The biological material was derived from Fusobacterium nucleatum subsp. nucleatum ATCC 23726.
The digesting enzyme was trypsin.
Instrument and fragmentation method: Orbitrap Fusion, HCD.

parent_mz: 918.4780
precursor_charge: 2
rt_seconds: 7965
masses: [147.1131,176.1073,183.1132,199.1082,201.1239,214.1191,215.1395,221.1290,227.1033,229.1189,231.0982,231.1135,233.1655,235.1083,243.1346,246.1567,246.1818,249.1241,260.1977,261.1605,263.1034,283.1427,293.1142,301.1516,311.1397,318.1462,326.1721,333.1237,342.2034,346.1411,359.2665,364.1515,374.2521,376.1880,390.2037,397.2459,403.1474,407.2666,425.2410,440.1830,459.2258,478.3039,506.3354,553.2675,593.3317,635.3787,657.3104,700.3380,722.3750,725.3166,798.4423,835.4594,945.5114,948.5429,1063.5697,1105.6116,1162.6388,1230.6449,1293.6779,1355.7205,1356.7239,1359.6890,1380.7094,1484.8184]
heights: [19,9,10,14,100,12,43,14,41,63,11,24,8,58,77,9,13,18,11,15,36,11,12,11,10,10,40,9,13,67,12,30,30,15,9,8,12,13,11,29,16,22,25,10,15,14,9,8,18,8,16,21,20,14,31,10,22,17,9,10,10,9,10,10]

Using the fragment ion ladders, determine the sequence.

The 2+ precursor at m/z 918.4780 corresponds to a neutral mass of 1834.941 Da.

y-ion ladder, read starting at the C-terminus, from H2O plus a proton (19.018):
y1 147.1131: +128.0953 = K
y2 260.1977: +113.0846 = L/I
y3 407.2666: +147.0689 = F
y4 478.3039: +71.0373 = A
y5 593.3317: +115.0278 = D
y6 722.3750: +129.0433 = E
y7 835.4594: +113.0844 = L/I
y8 948.5429: +113.0835 = L/I
y9 1063.5697: +115.0268 = D
y10 1162.6388: +99.0691 = V
y11 1293.6779: +131.0391 = M
y12 1380.7094: +87.0315 = S
Taking the last y ion from MH+ leaves 455.24 = an unassigned stretch

b series read N-terminus first; origin at a proton (1.007):
b2 243.1346: +242.1273 = a gap (could be E + L/I, or K + N, in either order)
b3 342.2034: +99.0688 = V

Joining the ladders at b 342.2034 and y 1380.7094: 114.04 = N

From these steps alone: [242.1273 Da]VNSMVDLLEDAFLK. Mass does not tell L from I, so L stands for either.

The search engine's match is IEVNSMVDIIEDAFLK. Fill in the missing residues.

242.1273: IE, 242.127 by calculation
The whole peptide comes to 1834.939 Da, against 1834.941 measured.

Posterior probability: 0.99
Peak annotations: 147.1131 is y1, 215.1395 is a2, 243.1346 is b2, 260.1977 is y2, 283.1427 is VNS-H2O internal, 301.1516 is VNS internal, 333.1237 is NSM internal, 342.2034 is b3, 346.1411 is MVD internal, 407.2666 is y3, 459.2258 is MVDI internal, 478.3039 is y4, 593.3317 is y5, 722.3750 is y6, 835.4594 is y7, 948.5429 is y8, 1063.5697 is y9, 1162.6388 is y10, 1293.6779 is y11, 1380.7094 is y12
Likely interfering peptide: DLFTEGDIFYEFLVK, charge 2, m/z 918.46; its peaks: 229.1189 is b2, 246.1818 is y2, 359.2665 is y3, 376.1880 is b3, 506.3354 is y4, 635.3787 is y5, 798.4423 is y6, 945.5114 is y7, 1230.6449 is y10, 1359.6890 is y11